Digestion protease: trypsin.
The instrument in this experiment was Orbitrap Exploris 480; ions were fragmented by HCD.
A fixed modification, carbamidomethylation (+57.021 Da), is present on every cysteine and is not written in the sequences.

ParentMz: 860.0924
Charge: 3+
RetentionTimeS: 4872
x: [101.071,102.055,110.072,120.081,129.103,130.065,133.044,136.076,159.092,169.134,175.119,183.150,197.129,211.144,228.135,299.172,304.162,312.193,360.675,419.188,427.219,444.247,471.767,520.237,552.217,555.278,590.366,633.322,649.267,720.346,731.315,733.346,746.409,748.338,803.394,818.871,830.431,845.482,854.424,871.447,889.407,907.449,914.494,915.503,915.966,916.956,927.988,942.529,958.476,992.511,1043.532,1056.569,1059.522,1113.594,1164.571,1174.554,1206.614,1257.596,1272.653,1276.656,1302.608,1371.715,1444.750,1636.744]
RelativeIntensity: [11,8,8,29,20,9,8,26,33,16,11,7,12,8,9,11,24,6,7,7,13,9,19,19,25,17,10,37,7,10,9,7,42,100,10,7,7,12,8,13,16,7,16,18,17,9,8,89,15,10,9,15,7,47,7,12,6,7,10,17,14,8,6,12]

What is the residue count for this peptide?
23 amino acid residues.

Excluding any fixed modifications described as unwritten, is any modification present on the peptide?
No, there is none to report.

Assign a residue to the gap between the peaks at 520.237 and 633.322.
For a gap of 113.085, the match is leucine or isoleucine (L/I), with residue mass 113.084.

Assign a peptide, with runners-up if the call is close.
#1 DQHGNPVPLTDQYGNPVILTDER | 99%

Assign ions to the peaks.
175.119: y1, 304.162: y2, 419.188: y3, 520.237: y4, 633.322: y5, 746.409: y6, 845.482: y7, 942.529: y8, 471.767: y8++, 1056.569: y9, 1113.594: y10, 1276.656: y11, 915.966: y16++, 552.217: b5, 649.267: b6, 748.338: b7, 958.476: b9, 1059.522: b10, 1174.554: b11, 1302.608: b12, 733.346: b13++, 1636.744: b15, 818.871: b15++, 907.449: y16-NH3++, 731.315: b7-NH3, 720.346: a7, 169.134: internal PV-CO, 183.150: internal PL-CO, 197.129: internal PV, 211.144: internal PL, 312.193: internal PLT, 427.219: internal PLTD, 555.278: internal PLTDQ, 101.071: immonium Q, 102.055: immonium E, 110.072: immonium H, 136.076: immonium Y

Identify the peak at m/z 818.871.
m/z 818.871 is b15++: the first 15 residues (DQHGNPVPLTDQYGN), charge 2+.

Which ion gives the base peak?
Assignment for m/z 748.338: b7, i.e. the first 7 residues (DQHGNPV), charge 1+.

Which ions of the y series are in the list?
y1, y2, y3, y4, y5, y6, y7, y8, y9, y10, y11 and y16.

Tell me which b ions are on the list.
b5, b6, b7, b9, b10, b11, b12, b13 and b15.